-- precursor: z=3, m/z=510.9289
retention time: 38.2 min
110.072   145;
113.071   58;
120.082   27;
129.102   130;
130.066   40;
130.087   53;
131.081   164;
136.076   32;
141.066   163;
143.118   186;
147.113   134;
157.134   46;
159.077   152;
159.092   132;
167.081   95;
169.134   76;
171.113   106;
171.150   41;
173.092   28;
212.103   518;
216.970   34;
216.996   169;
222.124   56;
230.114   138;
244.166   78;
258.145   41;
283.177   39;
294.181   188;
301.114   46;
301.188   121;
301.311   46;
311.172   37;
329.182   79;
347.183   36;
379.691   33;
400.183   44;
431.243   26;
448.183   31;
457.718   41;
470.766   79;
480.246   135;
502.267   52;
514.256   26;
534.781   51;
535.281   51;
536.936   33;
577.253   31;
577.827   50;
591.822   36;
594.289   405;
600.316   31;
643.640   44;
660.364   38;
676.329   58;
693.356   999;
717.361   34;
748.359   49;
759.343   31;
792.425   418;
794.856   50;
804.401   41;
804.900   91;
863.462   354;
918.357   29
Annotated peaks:
| m/z | ion |
|---|---|
| 147.113 | y1 +K |
| 534.781 | y8(2+) |
| 717.361 | y11(2+) +VEH |
| 457.718 | b7(2+) |
| 514.256 | b8(2+) +L |
| 129.102 | y1-H2O |
| 130.087 | y1-NH3 |
| 258.145 | y2-H2O |
| 130.066 | y2-NH3(2+) |
| 600.316 | y5-NH3 |
| 169.134 | a2 |
| 110.072 | imm H |
| 159.092 | imm W |
| 535.281 | y8(2+) iso1 |
Peptide call: PVEHWHQLVEEK, probability 50%

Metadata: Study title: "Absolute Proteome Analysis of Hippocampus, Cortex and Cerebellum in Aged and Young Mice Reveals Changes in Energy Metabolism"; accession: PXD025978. In terms of species, the sample is from Mus musculus. The sample: strain: C57BL/10J; extract: SDS lysate, MED FASP LysC and trypsin digest. The digesting enzyme was trypsin. Acquisition: HCD on Q Exactive HF.